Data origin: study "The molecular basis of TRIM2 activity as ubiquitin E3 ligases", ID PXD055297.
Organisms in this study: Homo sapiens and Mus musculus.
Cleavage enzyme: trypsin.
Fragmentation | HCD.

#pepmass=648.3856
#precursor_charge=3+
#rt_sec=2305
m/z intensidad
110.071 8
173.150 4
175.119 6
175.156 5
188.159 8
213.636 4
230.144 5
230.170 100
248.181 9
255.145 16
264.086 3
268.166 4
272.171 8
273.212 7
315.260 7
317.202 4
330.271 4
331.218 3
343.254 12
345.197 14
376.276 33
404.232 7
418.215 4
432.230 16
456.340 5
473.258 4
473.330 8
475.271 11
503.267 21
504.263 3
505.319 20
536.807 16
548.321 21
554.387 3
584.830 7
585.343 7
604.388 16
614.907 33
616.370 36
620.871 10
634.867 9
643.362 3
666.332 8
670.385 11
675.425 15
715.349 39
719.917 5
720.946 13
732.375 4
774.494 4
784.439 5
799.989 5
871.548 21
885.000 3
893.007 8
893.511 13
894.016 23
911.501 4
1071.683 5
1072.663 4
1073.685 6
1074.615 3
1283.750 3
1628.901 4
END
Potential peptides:
  [TMT6plex]-DSAPDK[TMT6plex]PVAVEK[TMT6plex] | almost certain
Molecular formula: C78[13C]12H150N17[15N]3O26
Calculated mass: 1942.1344 Da
Precursor error: +0.3 ppm
Explained intensity: 58%
Bond coverage: 10 of 11
Source protein: Histone-lysine N-methyltransferase EHMT1 (Ehmt1, Q5DW34)
Organism: Mus musculus
Stretches of unproven order: P4-D5
Peak assignments: 230.170 intact tag, 268.166 internal PVA, 317.202 a(1), 345.197 b(1), 376.276 y(1), 404.232 a(2), 432.230 b(2), 475.271 a(3), 503.267 b(3), 505.319 y(2), 536.807 b(6)^2, 554.387 internal K[TMT6plex]PV, 604.388 y(3), 614.907 y(7)^2, 634.867 b(8)^2, 670.385 b(9)^2, 675.425 y(4), 715.349 b(5), 719.917 b(10)^2, 720.946 y(9)^2, 774.494 y(5), 784.439 b(11)^2, 871.548 y(6)